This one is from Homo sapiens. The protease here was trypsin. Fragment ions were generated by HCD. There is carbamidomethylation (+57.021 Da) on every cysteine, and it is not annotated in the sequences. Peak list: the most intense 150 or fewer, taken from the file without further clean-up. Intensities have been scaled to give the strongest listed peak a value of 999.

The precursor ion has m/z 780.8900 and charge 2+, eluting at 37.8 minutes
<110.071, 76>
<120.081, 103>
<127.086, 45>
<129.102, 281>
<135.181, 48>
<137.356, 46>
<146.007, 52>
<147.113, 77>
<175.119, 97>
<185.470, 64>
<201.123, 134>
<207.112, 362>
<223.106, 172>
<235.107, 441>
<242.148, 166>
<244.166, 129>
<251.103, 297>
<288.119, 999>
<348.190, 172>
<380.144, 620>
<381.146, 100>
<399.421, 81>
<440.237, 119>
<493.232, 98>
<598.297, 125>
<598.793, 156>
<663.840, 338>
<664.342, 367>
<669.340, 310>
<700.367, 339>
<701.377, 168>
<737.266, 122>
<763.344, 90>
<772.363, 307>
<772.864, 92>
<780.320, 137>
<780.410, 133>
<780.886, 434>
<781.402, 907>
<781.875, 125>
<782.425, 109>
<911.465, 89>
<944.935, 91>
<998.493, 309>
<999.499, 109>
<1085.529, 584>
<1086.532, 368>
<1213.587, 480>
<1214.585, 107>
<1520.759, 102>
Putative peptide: SFIQSSELTQHQR (99%)
Modified residues: none
Explained intensity: 47%
Cleavages seen: 8 of 12
Protein: Zinc finger protein 629 (ZNF629, Q9UEG4)
Position in protein: 326-338
Taxon: Homo sapiens
Neutral mass: 1559.765 Da
Order taken from the database: S1-F2, E7-L8, T9-Q10, H11-Q12
Interpreted peaks: 1085.529 y9+, 1213.587 y10+, 235.107 b2+, 780.886 prec++, 1086.532 y9+ iso1, 664.342 y11++ iso1, 207.112 a2+, 663.840 y11++, 669.340 y5+, 998.493 y8+, 348.190 b3+, 242.148 internal IQ, 598.793 y10-H2O++ iso1, 598.297 y10-H2O++, 440.237 y3+, 999.499 y8+ iso1, 1214.585 y10+ iso1, 120.081 immonium F, 175.119 y1+, 911.465 y7+, 110.071 immonium H